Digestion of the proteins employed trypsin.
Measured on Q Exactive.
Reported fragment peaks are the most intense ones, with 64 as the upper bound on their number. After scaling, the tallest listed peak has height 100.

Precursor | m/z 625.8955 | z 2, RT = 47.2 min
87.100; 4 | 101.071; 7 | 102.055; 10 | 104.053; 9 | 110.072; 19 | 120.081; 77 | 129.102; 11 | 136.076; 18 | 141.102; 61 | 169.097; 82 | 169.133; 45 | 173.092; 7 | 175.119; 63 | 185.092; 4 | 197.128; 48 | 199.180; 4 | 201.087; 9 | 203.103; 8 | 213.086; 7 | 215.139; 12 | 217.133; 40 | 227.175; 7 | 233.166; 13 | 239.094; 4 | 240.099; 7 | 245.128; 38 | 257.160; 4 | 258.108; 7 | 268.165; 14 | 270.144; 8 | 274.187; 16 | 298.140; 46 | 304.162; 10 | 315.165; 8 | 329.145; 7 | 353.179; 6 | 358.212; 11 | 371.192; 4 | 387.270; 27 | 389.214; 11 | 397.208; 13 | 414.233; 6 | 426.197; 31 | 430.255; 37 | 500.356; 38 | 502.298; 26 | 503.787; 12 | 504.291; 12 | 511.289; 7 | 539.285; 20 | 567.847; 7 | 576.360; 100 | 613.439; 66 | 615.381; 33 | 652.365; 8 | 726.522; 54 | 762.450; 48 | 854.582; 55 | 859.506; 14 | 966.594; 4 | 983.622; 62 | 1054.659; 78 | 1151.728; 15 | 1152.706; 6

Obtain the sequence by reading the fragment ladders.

Precursor m/z 625.8955, charge 2+, neutral mass 1249.776 Da.

y series (read from the C-terminus; start 19.018, water plus a proton):
y1 175.119: +156.101 = R
y2 274.187: +99.068 = V
y3 387.270: +113.083 = L/I
y4 500.356: +113.086 = L/I
y5 613.439: +113.083 = L/I
y6 726.522: +113.083 = L/I
y7 854.582: +128.060 = Q
y8 983.622: +129.040 = E
y9 1054.659: +71.037 = A
Difference between MH+ and the last y ion: 196.12 = a gap (could be P + V, in either order)

The b-ion series, read from the N-terminus, with a start of 1.007 (one proton):
b2 197.128: +196.121 = a gap (could be P + V, in either order)
b3 268.165: +71.037 = A
b4 397.208: +129.043 = E

Sequence with mass gaps: [gap 196.121]AEQLLLLVR. Read L as L or I.

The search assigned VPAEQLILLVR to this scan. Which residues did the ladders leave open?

The gap of 196.121 is VP, calculated 196.121.
Total: 1249.776 Da calculated, 1249.776 Da from the precursor.

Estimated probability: 99%
What each peak is:
576.360  y10(2+)
169.097  internal PA
1054.659  y9
613.439  y5
175.119  y1
983.622  y8
141.102  internal PA-CO
854.582  y7
726.522  y6
197.128  b2
298.140  internal PAE
169.133  a2
500.356  y4
426.197  internal PAEQ
387.270  y3
539.285  internal PAEQL
274.187  y2
268.165  b3
397.208  b4
102.055  imm(E)
201.087  internal AE
652.365  internal PAEQLI
227.175  internal LI
567.847  y10-NH3(2+)
329.145  internal AEQ
258.108  internal EQ
173.092  internal AE-CO
101.071  imm(Q)
240.099  internal EQ-H2O
353.179  internal EQL-H2O
371.192  internal EQL
966.594  y8-NH3
199.180  internal LI-CO
257.160  y2-NH3